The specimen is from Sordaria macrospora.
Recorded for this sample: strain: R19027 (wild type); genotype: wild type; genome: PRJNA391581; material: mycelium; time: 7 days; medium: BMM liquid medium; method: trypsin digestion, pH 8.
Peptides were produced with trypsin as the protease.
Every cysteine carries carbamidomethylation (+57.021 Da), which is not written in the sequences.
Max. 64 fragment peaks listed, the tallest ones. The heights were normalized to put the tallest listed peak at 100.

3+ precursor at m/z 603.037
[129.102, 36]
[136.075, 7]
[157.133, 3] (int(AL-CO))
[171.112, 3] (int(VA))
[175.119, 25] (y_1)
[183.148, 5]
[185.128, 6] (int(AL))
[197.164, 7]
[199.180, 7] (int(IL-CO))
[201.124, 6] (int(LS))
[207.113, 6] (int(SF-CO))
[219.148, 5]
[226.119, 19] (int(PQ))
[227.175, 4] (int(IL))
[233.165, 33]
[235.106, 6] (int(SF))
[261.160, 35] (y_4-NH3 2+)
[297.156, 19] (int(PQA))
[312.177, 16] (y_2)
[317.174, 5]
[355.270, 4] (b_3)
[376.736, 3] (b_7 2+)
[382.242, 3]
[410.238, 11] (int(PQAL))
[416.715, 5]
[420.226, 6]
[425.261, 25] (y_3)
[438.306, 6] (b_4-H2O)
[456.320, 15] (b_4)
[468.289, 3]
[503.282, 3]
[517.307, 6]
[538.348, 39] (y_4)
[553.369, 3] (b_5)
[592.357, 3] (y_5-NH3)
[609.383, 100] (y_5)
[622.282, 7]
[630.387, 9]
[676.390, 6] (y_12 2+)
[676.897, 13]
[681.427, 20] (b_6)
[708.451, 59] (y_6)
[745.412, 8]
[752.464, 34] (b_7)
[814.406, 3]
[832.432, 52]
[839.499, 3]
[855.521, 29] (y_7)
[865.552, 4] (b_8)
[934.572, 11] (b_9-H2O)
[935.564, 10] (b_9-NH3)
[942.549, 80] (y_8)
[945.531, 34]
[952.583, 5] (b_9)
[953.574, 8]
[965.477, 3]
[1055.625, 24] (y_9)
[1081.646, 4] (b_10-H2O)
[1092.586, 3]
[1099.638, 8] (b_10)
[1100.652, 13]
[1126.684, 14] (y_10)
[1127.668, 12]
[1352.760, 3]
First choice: KILTPQALSFVALLHR
Match confidence: firm, 99%
Mods: none; Molecular formula: C85H143N23O20; Monoisotopic mass: 1806.0880 Da; Bonds covered: 13 of 15; Source protein: Malate synthase (SMACR_05223, A0A8S8ZTF3); Taxon: Sordaria macrospora; Stretches of unproven order: K1-L3